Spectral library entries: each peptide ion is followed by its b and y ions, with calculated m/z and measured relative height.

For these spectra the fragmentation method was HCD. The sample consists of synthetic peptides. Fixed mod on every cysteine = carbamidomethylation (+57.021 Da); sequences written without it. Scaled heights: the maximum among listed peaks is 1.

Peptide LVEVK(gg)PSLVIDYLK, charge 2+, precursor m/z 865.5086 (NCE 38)
147.113 (rel. 0.13) = y1
213.160 (rel. 0.68) = b2
260.197 (rel. 0.11) = y2
342.202 (rel. 0.52) = b3
423.260 (rel. 0.18) = y3
441.271 (rel. 0.09) = b4
538.287 (rel. 0.27) = y4
540.327 (rel. 0.06) = b9^2
645.377 (rel. 0.06) = y10^2
651.371 (rel. 0.23) = y5
683.409 (rel. 0.06) = b5
750.440 (rel. 0.15) = y6
863.524 (rel. 0.07) = y7
867.493 (rel. 0.08) = b7
950.556 (rel. 0.07) = y8
1047.609 (rel. 1.00) = y9
1289.746 (rel. 0.11) = y10
1388.815 (rel. 0.02) = y11
1517.857 (rel. 0.02) = y12

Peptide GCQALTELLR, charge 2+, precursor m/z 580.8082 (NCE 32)
175.119 (rel. 0.15) = y1
218.059 (rel. 0.43) = b2
288.203 (rel. 0.10) = y2
346.118 (rel. 0.21) = b3
401.287 (rel. 0.17) = y3
417.155 (rel. 0.22) = b4
530.239 (rel. 0.04) = b5
530.330 (rel. 0.24) = y4
552.298 (rel. 0.03) = y9^2
631.377 (rel. 0.81) = y5
744.461 (rel. 0.81) = y6
815.499 (rel. 1.00) = y7
943.557 (rel. 0.81) = y8

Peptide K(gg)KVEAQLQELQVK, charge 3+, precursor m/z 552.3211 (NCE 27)
147.113 (rel. 0.13) = y1
246.181 (rel. 0.13) = y2
335.698 (rel. 0.08) = b5^2
372.716 (rel. 0.08) = y6^2
374.240 (rel. 0.10) = y3
399.727 (rel. 0.38) = b6^2
429.258 (rel. 0.13) = y7^2
456.269 (rel. 0.23) = b7^2
470.309 (rel. 0.05) = b3
487.324 (rel. 0.24) = y4
520.298 (rel. 0.14) = b8^2
584.820 (rel. 0.11) = b9^2
599.351 (rel. 0.15) = b4
616.366 (rel. 0.80) = y5
641.362 (rel. 0.04) = b10^2
670.388 (rel. 0.27) = b5
705.391 (rel. 0.07) = b11^2
744.425 (rel. 1.00) = y6
754.925 (rel. 0.05) = b12^2
798.447 (rel. 0.63) = b6
857.509 (rel. 0.62) = y7
911.531 (rel. 0.19) = b7

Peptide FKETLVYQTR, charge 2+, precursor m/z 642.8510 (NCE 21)
175.119 (rel. 0.04) = y1
276.167 (rel. 0.58) = y2
404.225 (rel. 0.10) = y3
405.213 (rel. 0.26) = b3
506.261 (rel. 0.04) = b4
567.289 (rel. 0.50) = y4
569.317 (rel. 0.17) = y9^2
619.345 (rel. 0.27) = b5
666.357 (rel. 0.50) = y5
718.413 (rel. 0.27) = b6
779.441 (rel. 0.18) = y6
880.489 (rel. 0.38) = y7
881.477 (rel. 0.15) = b7
1009.535 (rel. 1.00) = b8